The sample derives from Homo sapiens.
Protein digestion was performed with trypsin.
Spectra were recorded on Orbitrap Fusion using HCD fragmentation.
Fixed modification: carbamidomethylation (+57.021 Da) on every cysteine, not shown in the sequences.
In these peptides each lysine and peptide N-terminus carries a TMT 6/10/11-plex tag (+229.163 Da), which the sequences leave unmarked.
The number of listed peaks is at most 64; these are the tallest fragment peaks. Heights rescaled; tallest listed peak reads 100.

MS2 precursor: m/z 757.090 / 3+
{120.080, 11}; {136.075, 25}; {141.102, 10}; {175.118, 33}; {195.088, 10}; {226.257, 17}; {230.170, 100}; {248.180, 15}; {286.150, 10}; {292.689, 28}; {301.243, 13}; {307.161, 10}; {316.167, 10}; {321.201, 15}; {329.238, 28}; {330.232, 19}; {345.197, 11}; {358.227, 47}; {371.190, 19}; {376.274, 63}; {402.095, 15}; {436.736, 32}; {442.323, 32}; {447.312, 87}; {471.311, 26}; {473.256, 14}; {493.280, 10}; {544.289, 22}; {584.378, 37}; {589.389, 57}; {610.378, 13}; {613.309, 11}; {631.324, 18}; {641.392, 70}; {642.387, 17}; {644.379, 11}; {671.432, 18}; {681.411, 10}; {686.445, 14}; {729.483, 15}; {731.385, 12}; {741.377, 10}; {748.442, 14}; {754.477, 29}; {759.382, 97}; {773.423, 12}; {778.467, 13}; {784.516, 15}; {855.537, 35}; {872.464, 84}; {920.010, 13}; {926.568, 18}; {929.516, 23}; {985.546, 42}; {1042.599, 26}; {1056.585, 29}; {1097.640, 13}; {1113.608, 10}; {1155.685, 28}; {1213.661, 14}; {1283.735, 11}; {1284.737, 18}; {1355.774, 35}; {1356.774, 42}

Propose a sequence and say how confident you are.
- DQASQLLAGTEATLGHAK 0.99

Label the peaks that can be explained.
mz,ion
376.274,y1
447.312,y2
292.689,y3 2+
641.392,y4
321.201,y4 2+
754.477,y5
926.568,y7
1213.661,y10
345.197,b1
473.256,b2
544.289,b3
631.324,b4
759.382,b5
872.464,b6
985.546,b7
1056.585,b8
1113.608,b9
613.309,b4-H2O
741.377,b5-H2O
731.385,a5
195.088,internal GH
230.170,tag ion

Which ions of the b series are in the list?
b1, b2, b3, b4, b5, b6, b7, b8 and b9.

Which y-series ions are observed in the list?
y1, y2, y3, y4, y5, y7 and y10.

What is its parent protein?
Laminin subunit alpha-5 (LAMA5, O15230), residues 2259 to 2276.

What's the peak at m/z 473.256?
The signal at m/z 473.256 corresponds to b2, namely the first 2 residues (DQ), charge 1+.